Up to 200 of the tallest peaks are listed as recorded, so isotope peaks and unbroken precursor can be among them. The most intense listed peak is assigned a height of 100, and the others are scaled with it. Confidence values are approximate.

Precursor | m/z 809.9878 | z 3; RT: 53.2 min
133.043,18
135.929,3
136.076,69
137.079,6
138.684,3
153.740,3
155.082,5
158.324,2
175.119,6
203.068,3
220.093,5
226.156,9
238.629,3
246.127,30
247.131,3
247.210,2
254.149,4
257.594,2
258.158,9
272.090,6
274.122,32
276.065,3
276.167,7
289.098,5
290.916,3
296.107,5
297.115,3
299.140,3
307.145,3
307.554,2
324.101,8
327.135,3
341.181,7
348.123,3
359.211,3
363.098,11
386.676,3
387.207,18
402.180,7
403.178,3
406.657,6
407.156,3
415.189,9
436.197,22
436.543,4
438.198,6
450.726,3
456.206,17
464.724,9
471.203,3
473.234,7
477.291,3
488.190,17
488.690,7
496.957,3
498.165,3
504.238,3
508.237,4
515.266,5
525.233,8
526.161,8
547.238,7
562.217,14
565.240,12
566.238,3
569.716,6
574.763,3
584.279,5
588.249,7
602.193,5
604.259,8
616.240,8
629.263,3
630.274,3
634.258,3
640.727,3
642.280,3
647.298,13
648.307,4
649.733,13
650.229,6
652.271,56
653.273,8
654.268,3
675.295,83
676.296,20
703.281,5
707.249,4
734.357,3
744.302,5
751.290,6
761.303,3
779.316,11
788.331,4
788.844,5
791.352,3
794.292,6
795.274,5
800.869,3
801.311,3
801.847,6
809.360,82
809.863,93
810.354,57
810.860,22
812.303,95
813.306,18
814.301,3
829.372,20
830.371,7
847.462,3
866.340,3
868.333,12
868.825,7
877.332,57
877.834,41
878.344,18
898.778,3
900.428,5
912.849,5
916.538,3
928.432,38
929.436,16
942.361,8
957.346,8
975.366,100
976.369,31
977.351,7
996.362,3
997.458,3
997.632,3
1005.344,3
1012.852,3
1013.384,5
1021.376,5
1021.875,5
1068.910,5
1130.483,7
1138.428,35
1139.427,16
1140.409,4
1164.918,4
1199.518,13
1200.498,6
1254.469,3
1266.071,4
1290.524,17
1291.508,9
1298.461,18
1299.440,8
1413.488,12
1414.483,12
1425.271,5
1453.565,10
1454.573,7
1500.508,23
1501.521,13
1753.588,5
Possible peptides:
1. C(cam)IIC(cam)GAPGVSDC(cam)YYC(cam)SEC(cam)TR (prob. 99%)
PTMs: carbamidomethylation on C1, carbamidomethylation on C4, carbamidomethylation on C12, carbamidomethylation on C15 and carbamidomethylation on C18
Mass error: -0.3 ppm
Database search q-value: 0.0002
Protein match: Pre-mRNA-splicing factor ini1 (ini1, Q9UTB8)
Residues: 58-77
Species: Schizosaccharomyces pombe
Precursor neutral mass: 2426.942 Da
Fragment matches: a1 (133.043) | Y immonium (136.076) | Y immonium iso1 (137.079) | int(PG) (155.082) | y1 (175.119) | int(SD) (203.068) | a2 (246.127) | a2 iso1 (247.131) | int(PGV) (254.149) | y2-18 (258.158) | b2 (274.122) | int(DC(cam)) (276.065) | y2 (276.167) | int(C(cam)GA) (289.098) | int(C(cam)Y-28) (296.107) | int(YY-28) (299.140) | int(C(cam)Y) (324.101) | int(YY) (327.135) | int(PGVS) (341.181) | a3 (359.211) | int(SDC(cam)) (363.098) | b3 (387.207) | int(IC(cam)GA) (402.180) | y6^2 (406.657) | y6^2 iso1 (407.156) | y3 (436.197) | int(PGVSD) (456.206) | y7^2 (488.190) | y7^2 iso1 (488.690) | int(SDC(cam)Y) (526.161) | b4 (547.238) | y4 (565.240) | y8^2 (569.716) | int(DC(cam)YY) (602.193) | b5 (604.259) | int(PGVSDC(cam)) (616.240) | y5-18 (634.258) | y9-18^2 (640.727) | a6 (647.298) | a6 iso1 (648.307) | y9^2 (649.733) | y9^2 iso1 (650.229) | y5 (652.271) | y5 iso1 (653.273) | b6 (675.295) | b6 iso1 (676.296) | y10^2 (707.249) | y6-18 (794.292) | y6-17 (795.274) | y6 (812.303) | y6 iso1 (813.306) | b8 (829.372) | b8 iso1 (830.371) | y14-18^2 (868.333) | y14^2 (877.332) | y14^2 iso1 (877.834) | y15^2 (912.849) | b9 (928.432) | b9 iso1 (929.436) | y7-18 (957.346) | y7 (975.366) | y7 iso1 (976.369) | b10-18 (997.458) | y17^2 (1021.376) | y17^2 iso1 (1021.875) | y18-18^2 (1068.910) | b11 (1130.483) | y8 (1138.428) | y8 iso1 (1139.427) | b12 (1290.524) | y9 (1298.461) | y10 (1413.488) | y10 iso1 (1414.483) | y11 (1500.508) | y11 iso1 (1501.521)

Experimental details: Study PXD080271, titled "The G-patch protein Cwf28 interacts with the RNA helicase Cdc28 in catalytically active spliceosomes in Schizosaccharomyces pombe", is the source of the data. The sample comes from Schizosaccharomyces pombe. Sample conditions: strain: h- cwf28-TAP::KanMX4; genotype: Cwf28 C-terminally TAP-tagged; material: tandem affinity purification eluate from cells; treatment: bait: Cwf28-TAP; medium: YE + 5S, 32 °C; extract: tandem affinity purification, tryptic digest. The protease here was trypsin. Fragmentation: HCD; instrument: LTQ Orbitrap Elite.